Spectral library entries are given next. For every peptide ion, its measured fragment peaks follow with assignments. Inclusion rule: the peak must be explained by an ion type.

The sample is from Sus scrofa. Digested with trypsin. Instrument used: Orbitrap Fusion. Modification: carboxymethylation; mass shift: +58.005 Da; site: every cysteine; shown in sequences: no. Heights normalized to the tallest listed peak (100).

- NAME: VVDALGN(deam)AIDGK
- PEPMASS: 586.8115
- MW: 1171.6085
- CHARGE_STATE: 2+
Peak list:
[974.484, 100.0] (y10); [171.150, 82.8] (a2); [675.337, 70.4] (y7); [129.103, 44.6] (y1-H2O); [314.174, 43.0] (b3);
[788.418, 32.0] (y8); [859.457, 27.0] (y9); [199.145, 26.4] (b2); [385.211, 25.3] (b4); [503.279, 24.8] (y5);
[130.087, 23.2] (y1-NH3); [147.113, 19.7] (y1); [319.163, 19.1] (y3); [286.142, 15.7] (internal VDA); [498.294, 14.7] (b5)
Confidence: almost certain, 98%

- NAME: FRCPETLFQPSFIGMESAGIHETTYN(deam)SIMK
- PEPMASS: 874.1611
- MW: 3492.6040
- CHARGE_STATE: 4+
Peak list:
[905.425, 100.0] (b7); [1157.551, 75.3] (y21 2+); [1180.552, 71.0] (b9); [935.431, 66.8] (y17 2+); [1052.493, 54.6] (b8);
[991.974, 30.2] (y18 2+); [1224.569, 26.8] (y10); [792.345, 25.6] (b6); [478.274, 24.2] (y4); [276.137, 19.9] (internal FQ);
[1087.509, 18.6] (y9); [1065.508, 16.9] (y19 2+); [1109.526, 16.8] (y20 2+ isotope); [1152.560, 16.6] (a9); [593.303, 16.1] (y5);
[774.330, 16.0] (b6-H2O); [332.163, 15.4] (internal PSF); [1394.669, 15.4] (y12); [877.428, 15.3] (a7); [1149.045, 14.7] (y21-NH3 2+);
[772.037, 13.8] (y21 3+); [1024.500, 13.7] (a8); [958.464, 13.5] (y8); [691.292, 12.5] (b5); [314.152, 12.3] (internal PSF-H2O);
[1213.068, 12.1] (y22-NH3 2+); [1109.026, 11.0] (y20 2+); [278.155, 10.9] (y2); [526.752, 10.6] (b8 2+); [453.218, 10.5] (b7 2+);
[1552.741, 9.7] (y14)
Confidence: almost certain, 98%